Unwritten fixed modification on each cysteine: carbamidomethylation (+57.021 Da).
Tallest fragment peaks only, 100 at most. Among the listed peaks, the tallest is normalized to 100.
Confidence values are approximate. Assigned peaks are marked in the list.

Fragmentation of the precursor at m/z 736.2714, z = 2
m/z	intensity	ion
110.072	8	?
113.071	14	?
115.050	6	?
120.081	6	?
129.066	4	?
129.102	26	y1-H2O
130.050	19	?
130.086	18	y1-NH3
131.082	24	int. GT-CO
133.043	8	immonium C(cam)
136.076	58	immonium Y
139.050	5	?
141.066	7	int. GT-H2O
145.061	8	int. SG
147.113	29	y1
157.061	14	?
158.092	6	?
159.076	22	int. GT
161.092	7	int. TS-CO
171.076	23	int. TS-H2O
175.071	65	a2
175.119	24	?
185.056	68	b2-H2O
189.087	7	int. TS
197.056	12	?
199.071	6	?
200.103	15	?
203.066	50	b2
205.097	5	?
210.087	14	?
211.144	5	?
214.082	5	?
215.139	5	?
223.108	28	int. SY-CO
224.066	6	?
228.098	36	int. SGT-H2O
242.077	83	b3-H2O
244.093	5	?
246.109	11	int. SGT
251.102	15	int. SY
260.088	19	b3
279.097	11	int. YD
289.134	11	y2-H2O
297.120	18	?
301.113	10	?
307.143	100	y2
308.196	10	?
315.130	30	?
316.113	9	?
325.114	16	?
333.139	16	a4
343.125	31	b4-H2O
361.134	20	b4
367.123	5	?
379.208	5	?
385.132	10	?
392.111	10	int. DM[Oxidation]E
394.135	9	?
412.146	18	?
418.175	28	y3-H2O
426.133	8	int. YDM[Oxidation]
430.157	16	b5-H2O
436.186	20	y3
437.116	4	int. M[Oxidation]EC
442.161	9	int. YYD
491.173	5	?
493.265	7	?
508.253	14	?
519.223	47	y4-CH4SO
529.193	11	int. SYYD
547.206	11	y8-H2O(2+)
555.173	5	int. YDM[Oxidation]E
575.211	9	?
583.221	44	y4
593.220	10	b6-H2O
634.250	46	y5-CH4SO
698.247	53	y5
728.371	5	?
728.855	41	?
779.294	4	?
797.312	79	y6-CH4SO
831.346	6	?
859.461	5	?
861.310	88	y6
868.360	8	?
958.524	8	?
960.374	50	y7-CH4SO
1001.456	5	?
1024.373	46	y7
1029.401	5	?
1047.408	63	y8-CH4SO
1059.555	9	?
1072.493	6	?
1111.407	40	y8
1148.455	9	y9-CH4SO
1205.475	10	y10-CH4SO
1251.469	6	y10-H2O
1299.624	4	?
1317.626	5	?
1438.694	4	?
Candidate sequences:
1. DSGTSYYDM[Oxidation]ECK	0.99
PTMs: oxidation on M9; Chemical formula: C59H86N14O26S2; Theoretical neutral mass: 1470.5279 Da; Error: +0.2 ppm; Explained intensity: 76%; Bonds covered: 10 of 11; Precursor neutral mass: 1470.528 Da; Order taken from the database: D1-S2

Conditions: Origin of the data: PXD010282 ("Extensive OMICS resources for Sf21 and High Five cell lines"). The study's record names Spodoptera frugiperda and Trichoplusia ni. Recorded for this sample: strain: Sf21; material: cells; extract: tryptic peptides, high pH reversed-phase prefractionated; method: MaxQuant Andromeda peak list, HCD FTMS. Enzyme: trypsin. The software merged each recognised isotope cluster into one peak at charge 1.